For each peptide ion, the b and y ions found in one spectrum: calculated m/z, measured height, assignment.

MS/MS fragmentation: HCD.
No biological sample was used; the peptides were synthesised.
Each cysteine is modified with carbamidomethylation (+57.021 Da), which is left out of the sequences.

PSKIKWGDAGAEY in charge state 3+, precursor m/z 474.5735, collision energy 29
157.097	6	b3++
182.081	100	y1
185.092	7	b2
311.124	1	y2
313.187	8	b3
426.271	9	b4
456.751	2	b8++
492.269	6	b9++
520.780	20	b10++
554.366	2	b5
555.267	1	y10++
556.298	51	b11++
620.820	33	b12++
740.445	2	b6
912.494	2	b8
983.531	2	b9
1040.552	2	b10
1111.589	3	b11

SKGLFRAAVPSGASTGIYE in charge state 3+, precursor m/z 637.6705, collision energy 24
137.081	2	b3++
148.060	22	y1
311.124	70	y2
465.780	3	b9++
621.851	4	b13++
665.367	3	b14++
715.891	4	b15++
744.402	49	b16++
800.944	100	b17++
882.476	20	b18++
930.552	5	b9
981.452	1	y10

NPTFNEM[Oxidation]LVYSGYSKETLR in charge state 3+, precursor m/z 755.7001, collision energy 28
175.119	12	y1
212.103	56	b2
288.203	3	y2
313.151	17	b3
367.214	4	y6++
389.251	9	y3
448.745	4	y7++
460.219	3	b4
477.256	12	y8++
518.293	12	y4
520.772	31	y9++
602.304	77	y10++
646.388	9	y5
651.838	44	y11++
708.380	32	y12++
733.420	26	y6
781.898	31	y13++
846.419	30	y14++
850.340	16	b7
874.403	7	b15++
896.484	10	y7
903.441	100	y15++
953.505	35	y8
963.424	16	b8
976.975	90	y16++
1027.499	52	y17++
1040.537	55	y9
1062.492	9	b9
1203.600	61	y10
1302.669	11	y11
1415.753	4	y12

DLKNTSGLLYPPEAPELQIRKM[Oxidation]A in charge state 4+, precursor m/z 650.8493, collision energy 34
229.118	2	b2
237.090	1	y2
357.213	2	b3
365.185	2	y3
415.224	4	b8++
438.260	2	y7++
466.919	10	y12+++
471.256	2	b4
471.766	2	b9++
499.269	51	y13+++
521.286	3	y4
551.308	12	y9++
572.304	2	b5
586.826	10	y10++
634.370	4	y5
651.348	12	y11++
699.874	40	y12++
748.401	100	y13++
750.391	2	b14++
762.429	3	y6
829.441	16	b8
829.932	4	y14++
875.513	2	y7
942.525	10	b9
1101.609	8	y9
1105.589	2	b10
1172.646	2	y10
1398.741	1	y12

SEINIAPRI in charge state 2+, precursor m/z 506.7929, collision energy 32
132.102	3	y1
217.082	63	b2
288.203	2	y2
330.166	10	b3
342.214	1	y6++
385.256	30	y3
398.756	2	y7++
444.209	8	b4
456.293	76	y4
557.293	4	b5
569.377	41	y5
683.420	100	y6
796.504	39	y7

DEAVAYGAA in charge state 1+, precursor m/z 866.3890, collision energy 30
161.092	7	y2
218.114	7	y3
245.077	31	b2
316.114	100	b3
381.177	15	y4
415.182	48	b4
452.214	6	y5
486.219	29	b5
706.304	5	b7

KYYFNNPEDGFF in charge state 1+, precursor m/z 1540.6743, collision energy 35
166.086	2	y1
292.166	11	b2
313.155	4	y2
370.176	2	y3
455.229	23	b3
485.203	4	y4
602.297	30	b4
614.246	3	y5
711.298	100	y6
716.340	40	b5
825.341	9	y7
830.383	60	b6
927.436	7	b7
939.384	2	y8
1056.479	9	b8
1171.505	23	b9
1228.527	4	b10
1375.595	5	b11

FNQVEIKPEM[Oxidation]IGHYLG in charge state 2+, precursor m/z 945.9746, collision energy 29
262.119	34	b2
390.177	83	b3
489.246	65	y4
546.267	13	y5
618.288	39	b5
731.372	18	b6
770.385	78	b13++
806.387	16	y7
815.419	14	y14++
851.917	77	b14++
908.459	45	b15++
1032.482	100	y9
1160.577	41	y10
1273.661	26	y11
1402.703	50	y12
1501.772	19	y13

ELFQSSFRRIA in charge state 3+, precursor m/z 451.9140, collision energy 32
243.134	4	b2
331.708	3	y5++
359.240	6	y3
375.224	8	y6++
418.741	70	y7++
482.770	75	y8++
556.304	100	y9++
612.846	8	y10++
836.474	1	y7

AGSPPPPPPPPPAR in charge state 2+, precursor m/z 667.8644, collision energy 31
175.119	2	y1
216.098	2	b3
313.151	5	b4
366.214	23	y7++
410.203	7	b5
414.740	38	y8++
440.262	2	y4
463.266	81	y9++
507.256	3	b6
511.793	63	y10++
537.314	4	y5
560.319	100	y11++
603.835	1	y12++
604.309	2	b7
634.367	8	y6
731.420	19	y7
828.473	27	y8
925.525	51	y9
1022.578	37	y10
1119.631	2	y11

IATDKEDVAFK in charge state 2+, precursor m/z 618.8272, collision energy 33
147.113	73	y1
185.128	74	b2
286.176	8	b3
294.181	68	y2
365.218	28	y3
387.187	2	b7++
401.203	6	b4
418.729	20	y7++
436.722	1	b8++
464.287	37	y4
472.240	5	b9++
476.243	20	y8++
526.767	83	y9++
529.298	3	b5
562.285	100	y10++
579.314	18	y5
708.356	34	y6
773.368	15	b7
836.451	26	y7
872.436	9	b8
943.473	15	b9
951.478	25	y8
1052.526	43	y9
1090.542	3	b10
1123.563	17	y10